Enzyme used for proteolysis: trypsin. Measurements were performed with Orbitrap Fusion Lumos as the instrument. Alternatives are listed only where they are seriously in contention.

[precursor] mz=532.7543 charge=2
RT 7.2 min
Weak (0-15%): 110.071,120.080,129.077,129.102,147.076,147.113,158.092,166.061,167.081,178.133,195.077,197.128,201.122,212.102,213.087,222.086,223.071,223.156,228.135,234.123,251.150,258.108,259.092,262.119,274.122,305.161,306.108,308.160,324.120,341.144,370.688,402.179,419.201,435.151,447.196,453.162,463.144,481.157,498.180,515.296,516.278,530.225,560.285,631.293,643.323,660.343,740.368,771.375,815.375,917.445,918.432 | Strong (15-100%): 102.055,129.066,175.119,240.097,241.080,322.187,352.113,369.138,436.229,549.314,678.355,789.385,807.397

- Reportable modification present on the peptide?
  No modification to report.

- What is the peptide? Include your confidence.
  EQEEINFR, confident, 99%

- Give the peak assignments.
  102.055  a1
120.080  imm F
158.092  y1-NH3
175.119  y1
228.135  internal-IN
234.123  internal-NF-CO
240.097  b2-H2O
241.080  b2-NH3
258.108  b2
259.092  internal-EE
262.119  internal-NF
305.161  y2-NH3
322.187  y2
369.138  b3-H2O
419.201  y3-NH3
436.229  y3
498.180  b4-H2O
549.314  y4
660.343  y5-H2O
678.355  y5
789.385  y6-H2O
807.397  y6
917.445  y7-H2O
918.432  y7-NH3

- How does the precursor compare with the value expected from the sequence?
  Compared with the calculated m/z (532.7540), the error amounts to +0.6 ppm.

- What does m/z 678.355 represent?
  The peak at m/z 678.355 comes from y5, that is, the last 5 residues (EINFR), charge 1+.